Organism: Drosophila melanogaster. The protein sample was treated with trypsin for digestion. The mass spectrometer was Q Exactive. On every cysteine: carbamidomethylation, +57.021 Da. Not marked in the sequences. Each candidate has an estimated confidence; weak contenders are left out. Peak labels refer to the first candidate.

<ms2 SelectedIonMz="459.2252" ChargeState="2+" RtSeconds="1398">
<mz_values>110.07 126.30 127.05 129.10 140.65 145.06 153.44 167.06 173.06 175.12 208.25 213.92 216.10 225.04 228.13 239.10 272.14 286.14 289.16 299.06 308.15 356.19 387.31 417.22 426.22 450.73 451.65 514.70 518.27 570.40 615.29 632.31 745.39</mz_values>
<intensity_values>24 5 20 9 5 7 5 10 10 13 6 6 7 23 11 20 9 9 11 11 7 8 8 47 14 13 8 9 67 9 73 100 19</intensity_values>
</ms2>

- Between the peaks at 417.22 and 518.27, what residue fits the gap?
  That is a gap of 101.05, so it matches threonine (T) (residue mass 101.05).

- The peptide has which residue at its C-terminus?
  R, arginine.

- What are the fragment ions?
  y1 +R (175.12), y2 +N (289.16), y3 +Q (417.22), y4 +T (518.27), y5 +N (632.31), y6 +L (745.39), b2 +GD (173.06), b3 +L (286.14), y2-NH3 (272.14), y5-NH3 (615.29), y5-NH3^2 (308.15), a2 (145.06), int NT (216.10), int LN (228.13)

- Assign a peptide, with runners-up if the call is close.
  GDLNTQNR
Estimated confidence: secure
Not ruled out: n/a

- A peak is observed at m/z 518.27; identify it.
  m/z 518.27 represents y4, namely the last 4 residues (TQNR), charge 1+.